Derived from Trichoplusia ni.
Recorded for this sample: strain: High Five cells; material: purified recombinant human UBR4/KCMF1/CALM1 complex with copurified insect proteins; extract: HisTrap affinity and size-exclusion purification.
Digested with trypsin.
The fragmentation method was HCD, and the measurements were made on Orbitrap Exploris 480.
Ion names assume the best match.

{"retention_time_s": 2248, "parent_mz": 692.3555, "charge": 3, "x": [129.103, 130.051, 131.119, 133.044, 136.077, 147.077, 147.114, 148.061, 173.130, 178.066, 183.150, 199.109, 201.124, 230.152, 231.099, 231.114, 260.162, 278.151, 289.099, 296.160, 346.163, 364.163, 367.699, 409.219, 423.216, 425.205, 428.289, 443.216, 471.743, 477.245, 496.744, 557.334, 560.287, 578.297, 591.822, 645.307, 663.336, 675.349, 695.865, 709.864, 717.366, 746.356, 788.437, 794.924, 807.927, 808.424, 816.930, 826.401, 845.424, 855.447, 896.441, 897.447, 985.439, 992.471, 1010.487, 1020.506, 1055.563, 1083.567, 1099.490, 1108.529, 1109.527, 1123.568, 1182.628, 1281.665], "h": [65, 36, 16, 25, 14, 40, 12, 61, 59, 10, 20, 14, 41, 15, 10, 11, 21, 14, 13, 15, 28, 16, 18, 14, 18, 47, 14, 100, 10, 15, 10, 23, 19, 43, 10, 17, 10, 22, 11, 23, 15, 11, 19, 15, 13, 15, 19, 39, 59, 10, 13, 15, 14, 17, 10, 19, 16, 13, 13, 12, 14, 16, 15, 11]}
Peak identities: 148.061 = y1 +E, 346.163 = y3 +PT, 443.216 = y4 +P, 1020.506 = y9, 201.124 = b2 +VT, 428.289 = b4 +KV, 557.334 = b5 +E, 717.366 = b6 +C[Carbamidomethyl], 845.424 = b7 +Q, 423.216 = b7^2+, 471.743 = b8^2+ +P, 1055.563 = b9 +L, 1281.665 = b11 +PE, 709.864 = b12^2+ +H, 816.930 = b14^2+ +IT, 130.051 = y1-H2O, 231.099 = y2-H2O, 425.205 = y4-H2O, 807.927 = b14-H2O^2+, 808.424 = b14-NH3^2+, 173.130 = a2, 199.109 = int. TP, 230.152 = int. TK, 278.151 = int. TPP-H2O, 289.099 = int. C[Carbamidomethyl]Q, 296.160 = int. TPP, 364.163 = int. PEH, 578.297 = int. PEHIT, 675.349 = int. PEHITP, 133.044 = immonium C(cam)
Top candidate: VTKVEC[Carbamidomethyl]QPLPEHITPPTE (confidence 99%)
Mods: carbamidomethylation on C6
Intensity explained: 58%
Observed mass: 2074.045 Da